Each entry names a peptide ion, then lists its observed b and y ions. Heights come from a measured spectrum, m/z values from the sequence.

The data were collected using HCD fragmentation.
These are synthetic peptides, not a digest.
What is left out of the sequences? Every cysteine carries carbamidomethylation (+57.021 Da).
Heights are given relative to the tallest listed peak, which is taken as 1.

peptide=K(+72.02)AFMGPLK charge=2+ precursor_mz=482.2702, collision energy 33
147.113=1.00 <y1>
260.197=0.28 <y2>
272.160=0.14 <b2>
357.250=0.26 <y3>
414.271=0.39 <y4>
419.229=0.22 <b3>
545.312=0.23 <y5>
692.380=0.52 <y6>
763.417=0.76 <y7>

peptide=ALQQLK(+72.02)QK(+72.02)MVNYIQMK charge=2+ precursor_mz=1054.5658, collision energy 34
147.113=0.34 <y1>
185.128=0.51 <b2>
278.153=0.58 <y2>
313.187=0.96 <b3>
406.212=0.84 <y3>
441.246=0.69 <b4>
519.296=0.61 <y4>
554.330=0.34 <b5>
682.359=0.55 <y5>
754.446=0.21 <b6>
796.402=1.00 <y6>
882.504=0.17 <b7>
895.471=0.58 <y7>
1026.511=0.75 <y8>
1082.620=0.17 <b8>
1226.627=0.67 <y9>
1354.686=0.55 <y10>
1554.802=0.51 <y11>
1667.886=0.23 <y12>

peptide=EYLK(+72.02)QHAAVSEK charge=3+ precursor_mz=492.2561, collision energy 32
147.113=0.25 <y1>
276.155=0.07 <y2>
293.113=0.04 <b2>
302.669=0.03 <y6++>
363.187=0.38 <y3>
371.198=0.21 <y7++>
406.197=0.01 <b3>
435.227=0.02 <y8++>
462.256=0.16 <y4>
533.293=0.22 <y5>
535.285=1.00 <y9++>
591.828=0.45 <y10++>
604.330=0.14 <y6>
664.828=0.05 <b11++>
673.359=0.04 <y11++>
741.389=0.24 <y7>
869.448=0.10 <y8>
1013.505=0.02 <b8>
1069.564=0.02 <y9>
1182.648=0.02 <y10>

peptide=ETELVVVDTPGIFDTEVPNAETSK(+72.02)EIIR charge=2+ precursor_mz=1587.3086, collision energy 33
175.119=0.18 <y1>
231.098=0.20 <b2>
360.140=0.30 <b3>
401.287=0.13 <y3>
473.224=0.34 <b4>
572.293=0.41 <b5>
671.361=0.23 <b6>
918.525=0.11 <y7>
986.504=0.08 <b9>
1329.701=1.00 <y11>
1428.769=0.16 <y12>
1658.859=0.14 <y14>
1920.955=0.08 <y16>

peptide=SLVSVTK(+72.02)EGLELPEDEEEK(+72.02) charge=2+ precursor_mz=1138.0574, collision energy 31
201.123=0.50 <b2>
219.134=0.01 <y1>
300.192=0.28 <b3>
387.224=0.24 <b4>
486.292=0.01 <b5>
487.264=0.05 <b9++>
587.340=0.14 <b6>
606.262=0.13 <y4>
713.395=0.02 <b13++>
721.289=0.04 <y5>
777.917=0.01 <b14++>
787.456=0.09 <b7>
844.891=0.01 <y13++>
850.331=0.05 <y6>
916.499=0.09 <b8>
944.949=0.03 <y15++>
947.384=1.00 <y7>
973.520=0.03 <b9>
988.465=0.14 <y16++>
1060.468=0.26 <y8>
1086.604=0.02 <b10>
1094.541=0.03 <y18++>
1189.511=0.26 <y9>
1215.647=0.02 <b11>
1302.595=0.06 <y10>
1359.616=0.24 <y11>
1488.659=0.21 <y12>
1789.823=0.02 <y14>
1888.891=0.03 <y15>

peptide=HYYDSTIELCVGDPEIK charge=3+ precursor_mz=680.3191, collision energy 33
147.113=0.15 <y1>
260.197=0.21 <y2>
301.130=0.17 <b2>
384.153=0.02 <b6++>
389.239=0.02 <y3>
440.695=0.03 <b7++>
464.193=0.05 <b3>
486.292=1.00 <y4>
505.217=0.04 <b8++>
561.759=0.01 <b9++>
579.220=0.12 <b4>
601.319=0.06 <y5>
658.341=0.51 <y6>
666.252=0.06 <b5>
687.353=0.15 <y12++>
757.409=0.33 <y7>
767.299=0.30 <b6>
880.384=0.24 <b7>
917.440=0.33 <y8>
1009.426=0.49 <b8>
1030.524=0.14 <y9>
1122.510=0.12 <b9>
1159.566=0.07 <y10>
1282.541=0.05 <b10>

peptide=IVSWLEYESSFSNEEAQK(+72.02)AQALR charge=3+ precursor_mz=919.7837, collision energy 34
175.119=1.00 <y1>
213.160=0.27 <b2>
288.203=0.42 <y2>
300.192=0.23 <b3>
359.240=0.55 <y3>
486.271=0.15 <b4>
487.299=0.44 <y4>
558.336=0.67 <y5>
758.452=0.59 <y6>
886.510=0.42 <y7>
957.548=0.79 <y8>
1086.590=0.45 <y9>
1215.633=0.32 <y10>
1329.676=0.18 <y11>
1416.708=0.17 <y12>

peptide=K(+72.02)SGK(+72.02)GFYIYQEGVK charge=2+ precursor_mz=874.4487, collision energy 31
147.113=0.76 <y1>
246.181=0.08 <y2>
288.155=0.61 <b2>
303.203=0.60 <y3>
345.177=0.67 <b3>
432.245=0.41 <y4>
545.293=0.23 <b4>
560.304=0.44 <y5>
723.367=1.00 <y6>
730.875=0.15 <y12++>
749.383=0.10 <b6>
801.396=0.03 <b13++>
836.451=0.57 <y7>
912.446=0.17 <b7>
999.515=0.45 <y8>
1025.530=0.08 <b8>
1146.583=0.27 <y9>
1203.604=0.69 <y10>
1316.652=0.04 <b10>
1403.721=0.07 <y11>
1460.742=0.20 <y12>
1502.716=0.02 <b12>
1547.774=0.07 <y13>

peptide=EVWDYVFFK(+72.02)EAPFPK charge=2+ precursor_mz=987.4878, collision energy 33
147.113=0.13 <y1>
229.118=0.24 <b2>
244.166=1.00 <y2>
391.234=0.10 <y3>
415.198=0.05 <b3>
488.287=0.79 <y4>
530.225=0.21 <b4>
559.324=0.42 <y5>
688.366=0.19 <y6>
693.288=0.14 <b5>
792.356=0.04 <b6>
792.374=0.04 <b12++>
888.483=0.26 <y7>
1035.551=0.37 <y8>
1182.619=0.75 <y9>
1281.688=0.32 <y10>
1444.751=0.15 <y11>
1559.778=0.14 <y12>
1745.857=0.03 <y13>

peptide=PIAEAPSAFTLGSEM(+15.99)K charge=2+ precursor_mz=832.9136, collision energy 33
147.113=0.28 <y1>
211.144=1.00 <b2>
282.181=0.60 <b3>
294.148=0.12 <y2>
411.224=0.62 <b4>
482.261=0.26 <b5>
567.244=0.24 <y5>
592.287=0.08 <y11++>
680.328=0.16 <y6>
781.376=0.09 <y7>
1086.514=0.07 <y10>
1183.566=0.29 <y11>

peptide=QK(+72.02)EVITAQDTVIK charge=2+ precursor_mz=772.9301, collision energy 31
147.113=0.34 <y1>
260.197=0.32 <y2>
329.182=0.57 <b2>
359.265=0.10 <y3>
421.735=0.03 <b7++>
438.245=0.03 <y8++>
458.225=0.27 <b3>
460.313=0.26 <y4>
485.764=0.01 <b8++>
494.787=0.01 <y9++>
543.277=0.01 <b9++>
544.322=0.03 <y10++>
557.293=0.15 <b4>
575.340=0.12 <y5>
643.335=0.03 <b11++>
670.377=0.03 <b5>
703.398=0.20 <y6>
708.901=0.03 <y12++>
771.425=0.01 <b6>
774.436=0.33 <y7>
842.462=0.02 <b7>
875.483=1.00 <y8>
988.567=0.76 <y9>
1087.636=0.34 <y10>
1216.678=0.54 <y11>
1416.794=0.04 <y12>